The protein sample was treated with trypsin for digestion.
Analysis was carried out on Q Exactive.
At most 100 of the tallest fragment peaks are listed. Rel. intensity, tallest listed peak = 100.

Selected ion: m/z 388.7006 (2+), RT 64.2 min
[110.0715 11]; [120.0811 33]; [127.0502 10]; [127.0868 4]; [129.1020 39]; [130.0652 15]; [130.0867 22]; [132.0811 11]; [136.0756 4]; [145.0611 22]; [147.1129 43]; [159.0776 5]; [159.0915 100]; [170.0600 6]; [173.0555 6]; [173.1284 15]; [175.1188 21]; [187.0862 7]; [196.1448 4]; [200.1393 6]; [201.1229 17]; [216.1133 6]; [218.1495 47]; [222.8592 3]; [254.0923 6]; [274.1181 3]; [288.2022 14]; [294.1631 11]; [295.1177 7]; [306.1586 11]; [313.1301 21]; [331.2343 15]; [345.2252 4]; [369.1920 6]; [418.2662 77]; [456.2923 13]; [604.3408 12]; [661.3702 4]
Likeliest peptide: DGWSLAK (very strong)
Modified residues: none; Elemental formula: C35H53N9O11; Monoisotopic mass: 775.3865 Da; Error: +0.2 ppm; Explained intensity: 64%; Order taken from the database: none
Peak annotations:
147.1129 → y1
218.1495 → y2
331.2343 → y3
418.2662 → y4
604.3408 → y5
661.3702 → y6
173.0555 → b2
129.1020 → y1-H2O
130.0867 → y1-NH3
200.1393 → y2-H2O
201.1229 → y2-NH3
294.1631 → y5-NH3^2+
145.0611 → a2
274.1181 → int WS
159.0915 → Imm-W